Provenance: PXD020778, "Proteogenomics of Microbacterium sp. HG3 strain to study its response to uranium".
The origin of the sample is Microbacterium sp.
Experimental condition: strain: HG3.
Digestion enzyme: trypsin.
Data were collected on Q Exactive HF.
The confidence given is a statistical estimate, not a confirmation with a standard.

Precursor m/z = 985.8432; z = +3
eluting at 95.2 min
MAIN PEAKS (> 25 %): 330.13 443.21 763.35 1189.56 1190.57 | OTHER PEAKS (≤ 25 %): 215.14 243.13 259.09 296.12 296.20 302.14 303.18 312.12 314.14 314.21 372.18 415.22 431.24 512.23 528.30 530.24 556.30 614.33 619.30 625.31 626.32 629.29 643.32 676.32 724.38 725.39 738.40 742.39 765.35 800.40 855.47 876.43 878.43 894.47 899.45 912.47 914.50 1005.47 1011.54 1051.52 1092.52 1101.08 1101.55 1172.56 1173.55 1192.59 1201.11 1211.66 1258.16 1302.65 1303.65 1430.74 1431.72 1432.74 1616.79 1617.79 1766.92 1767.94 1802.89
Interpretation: AEEILSLVGLEGQGEKLPSELSGGMQQR
Match confidence: 99%
Modified residues: none
Elemental formula: C125H211N35O45S
Calculated monoisotopic mass: 2954.5019 Da
Precursor error: +2.0 ppm
Backbone bonds with an ion: 18 of 27
Measured neutral mass: 2954.508 Da
Order taken from the database: A1-E3, L7-V8, G9-G12, G14-E15, G24-M25, Q27-R28
What each peak is: 303.18 -> y2, 431.24 -> y3, 619.30 -> y5, 676.32 -> y6, 763.35 -> y7, 876.43 -> y8, 1005.47 -> y9, 1092.52 -> y10, 1189.56 -> y11, 1302.65 -> y12, 1430.74 -> y13, 1616.79 -> y15, 330.13 -> b3, 443.21 -> b4, 556.30 -> b5, 643.32 -> b6, 855.47 -> b8, 1211.66 -> b12, 1766.92 -> b17, 1172.56 -> y11-NH3, 800.40 -> y15-NH3^2, 312.12 -> b3-H2O, 625.31 -> b6-H2O, 738.40 -> b7-H2O, 302.14 -> a3, 415.22 -> a4, 528.30 -> a5, 215.14 -> int(EI-CO), 243.13 -> int(EI), 259.09 -> int(EE), 296.12 -> int(PSE-H2O), 296.20 -> int(ILS-H2O), 314.14 -> int(PSE), 314.21 -> int(ILS), 372.18 -> int(EEI), 1173.55 -> y11-NH3 M+1, 1190.57 -> y11 M+1, 1303.65 -> y12 M+1